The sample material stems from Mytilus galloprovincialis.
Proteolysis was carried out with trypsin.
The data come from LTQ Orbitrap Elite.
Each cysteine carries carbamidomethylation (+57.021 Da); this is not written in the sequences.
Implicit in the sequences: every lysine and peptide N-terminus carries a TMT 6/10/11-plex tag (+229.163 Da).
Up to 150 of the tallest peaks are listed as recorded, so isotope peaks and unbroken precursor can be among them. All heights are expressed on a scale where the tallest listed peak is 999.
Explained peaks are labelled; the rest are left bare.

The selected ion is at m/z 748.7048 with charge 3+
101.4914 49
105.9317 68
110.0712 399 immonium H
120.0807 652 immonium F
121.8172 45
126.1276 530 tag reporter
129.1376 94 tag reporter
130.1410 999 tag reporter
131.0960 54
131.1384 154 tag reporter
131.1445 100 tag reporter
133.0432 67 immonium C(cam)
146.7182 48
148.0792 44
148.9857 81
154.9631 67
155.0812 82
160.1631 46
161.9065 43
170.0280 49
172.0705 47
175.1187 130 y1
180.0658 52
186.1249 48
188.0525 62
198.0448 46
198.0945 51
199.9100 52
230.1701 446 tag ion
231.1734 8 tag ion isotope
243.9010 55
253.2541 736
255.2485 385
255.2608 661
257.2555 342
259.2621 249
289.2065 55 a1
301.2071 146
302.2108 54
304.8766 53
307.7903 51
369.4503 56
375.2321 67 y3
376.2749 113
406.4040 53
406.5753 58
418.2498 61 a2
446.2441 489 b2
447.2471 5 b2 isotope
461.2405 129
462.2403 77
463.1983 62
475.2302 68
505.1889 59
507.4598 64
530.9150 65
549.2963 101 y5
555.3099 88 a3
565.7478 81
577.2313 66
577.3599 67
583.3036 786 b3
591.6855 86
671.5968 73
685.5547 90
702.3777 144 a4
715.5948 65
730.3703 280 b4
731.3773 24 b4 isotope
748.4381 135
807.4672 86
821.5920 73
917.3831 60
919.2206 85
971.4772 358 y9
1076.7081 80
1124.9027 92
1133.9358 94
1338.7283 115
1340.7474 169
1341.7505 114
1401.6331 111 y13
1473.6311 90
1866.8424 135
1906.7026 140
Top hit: SEHFIGNCVSSFTSSVTR
Match confidence: 0.90
Calculated mass: 2243.0844 Da
Error: +3.7 ppm
Share of listed intensity explained: 48%
Bond coverage: 8 of 17
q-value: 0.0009
From protein: GDP-fucose protein O-fucosyltransferase 1 (MGAL_10B009096, A0A8B6CVY9)
Protein positions: 318-335
Species: Mytilus galloprovincialis
Residues the ladder does not order: S1-E2, G6-V9, S10-T13, V16-T17